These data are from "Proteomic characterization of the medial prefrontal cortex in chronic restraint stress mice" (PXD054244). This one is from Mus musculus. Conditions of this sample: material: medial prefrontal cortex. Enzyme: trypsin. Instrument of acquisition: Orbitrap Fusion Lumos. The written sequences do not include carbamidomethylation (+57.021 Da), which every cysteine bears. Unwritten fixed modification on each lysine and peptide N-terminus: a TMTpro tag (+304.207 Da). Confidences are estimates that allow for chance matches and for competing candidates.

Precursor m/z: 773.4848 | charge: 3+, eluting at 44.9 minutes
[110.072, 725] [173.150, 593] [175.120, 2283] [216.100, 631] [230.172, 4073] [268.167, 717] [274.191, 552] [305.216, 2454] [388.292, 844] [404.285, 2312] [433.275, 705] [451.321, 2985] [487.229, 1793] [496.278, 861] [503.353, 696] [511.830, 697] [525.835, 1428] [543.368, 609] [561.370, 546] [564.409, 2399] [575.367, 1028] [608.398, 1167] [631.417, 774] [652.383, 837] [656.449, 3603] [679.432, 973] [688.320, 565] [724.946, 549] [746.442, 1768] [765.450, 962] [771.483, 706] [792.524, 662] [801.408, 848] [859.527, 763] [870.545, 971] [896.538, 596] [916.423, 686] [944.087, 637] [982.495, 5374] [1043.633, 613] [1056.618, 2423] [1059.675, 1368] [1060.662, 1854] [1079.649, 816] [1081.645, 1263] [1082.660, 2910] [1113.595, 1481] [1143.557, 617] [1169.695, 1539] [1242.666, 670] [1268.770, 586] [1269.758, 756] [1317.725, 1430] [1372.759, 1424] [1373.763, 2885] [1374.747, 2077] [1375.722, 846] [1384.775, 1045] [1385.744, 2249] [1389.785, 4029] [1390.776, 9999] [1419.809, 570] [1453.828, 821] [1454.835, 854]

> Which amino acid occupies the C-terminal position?
Residue: arginine (R).

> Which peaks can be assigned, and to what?
- 175.120: y1
- 274.191: y2
- 543.368: y5
- 656.449: y6
- 771.483: y7
- 870.545: y8
- 1056.618: y10
- 1169.695: y11
- 1268.770: y12
- 1453.828: y14
- 433.275: b1
- 525.835: b4^2
- 575.367: b5^2
- 724.946: b8^2
- 305.216: intact tag
- 1454.835: y14 isotope

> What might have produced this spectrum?
- QKGQVLGEVDLVGIVR, 90%

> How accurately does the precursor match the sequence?
The calculated m/z is 773.4732, so the error is +15.0 ppm.

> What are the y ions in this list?
y1, y2, y5, y6, y7, y8, y10, y11, y12 and y14.